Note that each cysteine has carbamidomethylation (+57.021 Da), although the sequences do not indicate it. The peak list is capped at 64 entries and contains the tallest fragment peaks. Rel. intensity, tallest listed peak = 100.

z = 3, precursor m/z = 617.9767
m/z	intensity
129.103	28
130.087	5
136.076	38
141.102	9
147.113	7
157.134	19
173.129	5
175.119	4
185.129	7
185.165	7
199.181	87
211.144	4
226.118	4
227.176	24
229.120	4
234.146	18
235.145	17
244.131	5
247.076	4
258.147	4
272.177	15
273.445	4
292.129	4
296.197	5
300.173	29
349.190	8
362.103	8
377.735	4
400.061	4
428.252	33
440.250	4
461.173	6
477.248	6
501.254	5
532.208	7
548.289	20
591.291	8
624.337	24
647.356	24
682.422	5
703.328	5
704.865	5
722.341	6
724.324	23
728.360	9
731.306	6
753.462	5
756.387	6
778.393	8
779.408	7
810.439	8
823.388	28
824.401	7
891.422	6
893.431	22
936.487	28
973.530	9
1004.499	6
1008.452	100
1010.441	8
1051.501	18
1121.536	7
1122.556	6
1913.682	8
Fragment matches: [(129.103, "y1-H2O+"), (130.087, "y1-NH3+"), (136.076, "imm Y"), (147.113, "y1+"), (226.118, "b2-H2O+"), (244.131, "b2+"), (461.173, "y4-NH3+"), (591.291, "y5+"), (704.865, "y12++"), (728.360, "y6+"), (891.422, "y7+"), (1004.499, "y8+")]
What it could be: {"DKEALGSFIYHLCNGK": 0.90}
Formula: C82H126N22O25S
Calculated mass: 1850.8985 Da
Error: +5.3 ppm
Intensity explained: 15%
Bonds covered: 7 of 15
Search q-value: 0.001
Protein match: Integral membrane protein 2C (Itm2c, Q91VK4)
Taxon: Mus musculus
Neutral mass: 1850.908 Da
Residues the ladder does not order: D1-K2, E3-A4, L5-F8, L12-G15

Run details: The sample originates from Mus musculus. Lysis in 100 mM sodium carbonate; 20,000 g pellet as membrane fraction solubilised in RIPA; FASP digestion with trypsin/LysC; nano-LC C18 EASY-Spray column on Q Exactive, label-free (LFQ). Experimental condition: strain: EL4; tumor type: T cell lymphoma; extract: membrane-enriched fraction. Digestion was done with trypsin. Instrument = Q Exactive; fragmentation = HCD.